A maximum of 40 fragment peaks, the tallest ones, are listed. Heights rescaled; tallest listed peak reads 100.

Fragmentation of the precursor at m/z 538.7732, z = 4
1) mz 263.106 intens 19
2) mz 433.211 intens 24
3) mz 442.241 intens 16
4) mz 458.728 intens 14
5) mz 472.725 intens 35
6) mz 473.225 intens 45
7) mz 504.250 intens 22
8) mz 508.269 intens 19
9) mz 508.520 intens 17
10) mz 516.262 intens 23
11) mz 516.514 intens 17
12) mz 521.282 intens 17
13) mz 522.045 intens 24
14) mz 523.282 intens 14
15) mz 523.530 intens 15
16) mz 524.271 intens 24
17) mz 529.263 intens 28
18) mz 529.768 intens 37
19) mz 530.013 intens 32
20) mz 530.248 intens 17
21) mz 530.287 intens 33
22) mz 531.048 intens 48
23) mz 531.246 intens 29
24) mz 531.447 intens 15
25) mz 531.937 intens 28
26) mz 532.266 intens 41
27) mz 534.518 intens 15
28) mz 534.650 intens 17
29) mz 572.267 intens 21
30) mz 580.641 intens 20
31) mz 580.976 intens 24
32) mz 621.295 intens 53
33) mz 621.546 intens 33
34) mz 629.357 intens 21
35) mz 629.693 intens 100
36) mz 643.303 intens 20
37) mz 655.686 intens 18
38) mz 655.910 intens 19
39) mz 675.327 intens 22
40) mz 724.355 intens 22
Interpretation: no confident match

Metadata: The sample analysed here came from Chlamydomonas reinhardtii. The sample: run type: fraction series; strain: UTEX 90; material: whole-cell native extract; treatment: DSSO crosslinking (0.5 mM, 1 hour); extract: size exclusion chromatography fraction of native extract; fraction: SEC fraction 14. The proteins were cleaved with chymotrypsin. MS2 spectra: CID, acquired on Orbitrap Fusion Lumos.